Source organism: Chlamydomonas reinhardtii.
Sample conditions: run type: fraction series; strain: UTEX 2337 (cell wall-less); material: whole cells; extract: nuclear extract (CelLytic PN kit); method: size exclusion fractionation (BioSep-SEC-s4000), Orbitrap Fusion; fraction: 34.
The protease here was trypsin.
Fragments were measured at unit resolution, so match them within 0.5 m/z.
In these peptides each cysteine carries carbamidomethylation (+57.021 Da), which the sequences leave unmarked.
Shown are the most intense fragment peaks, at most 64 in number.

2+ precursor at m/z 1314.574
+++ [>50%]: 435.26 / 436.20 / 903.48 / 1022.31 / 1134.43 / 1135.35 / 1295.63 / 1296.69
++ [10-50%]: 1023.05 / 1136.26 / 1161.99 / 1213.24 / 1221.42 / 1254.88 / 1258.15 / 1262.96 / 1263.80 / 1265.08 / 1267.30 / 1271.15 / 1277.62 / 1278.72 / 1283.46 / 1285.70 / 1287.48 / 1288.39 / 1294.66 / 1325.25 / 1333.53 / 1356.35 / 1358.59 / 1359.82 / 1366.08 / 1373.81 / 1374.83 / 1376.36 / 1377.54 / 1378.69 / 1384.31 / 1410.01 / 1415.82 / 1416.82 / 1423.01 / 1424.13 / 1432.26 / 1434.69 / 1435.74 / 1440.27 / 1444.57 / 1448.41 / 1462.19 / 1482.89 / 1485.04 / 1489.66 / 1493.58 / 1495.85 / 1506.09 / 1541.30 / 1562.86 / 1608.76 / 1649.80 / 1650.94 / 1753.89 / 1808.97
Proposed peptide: WSFDLGDGTSFGPNMIGWGNWQR
Reliability: fairly confident
Modified residues: none
Elemental formula: C120H162N32O34S
Calculated monoisotopic mass: 2627.1652 Da
Matched intensity: 13%
Protein: GH16 domain-containing protein (CHLRE_02g115950v5, A0A2K3E3A1)
Position in protein: 53-75
Taxon: Chlamydomonas reinhardtii
Residues whose order the peaks leave open: W1-T9, P13-I16, G17-R23
Fragment assignments:
ion	m/z
y7	903.48
y11	1358.59
y12	1415.82
y12 13C	1416.82
y13	1562.86
y14	1649.80
y14 13C	1650.94